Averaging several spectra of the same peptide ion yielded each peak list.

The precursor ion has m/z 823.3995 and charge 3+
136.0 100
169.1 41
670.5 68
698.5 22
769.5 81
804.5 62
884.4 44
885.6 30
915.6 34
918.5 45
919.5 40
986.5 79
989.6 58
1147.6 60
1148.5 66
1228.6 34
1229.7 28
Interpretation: N[Deamidated]VIIWGNHSSSQYPDVN[Deamidated]HATVK [25%]; NVIIWGN[Deamidated]HSSSQYPDVN[Deamidated]HATVK [20%]; NVIIWGNHSSSQ[Deamidated]YPDVN[Deamidated]HATVK [15%]
The doubt is over which residue is modified.
Ions assigned, assuming the first: y6+ at 670.5; y7+ at 769.5; y8+ at 884.4; b8-NH3+ at 918.5; imm(Y) at 136.0; y8+ isotope at 885.6

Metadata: This one is from Zea mays. Fragmentation type: HCD. Expect fragment mass errors of up to 0.5 m/z.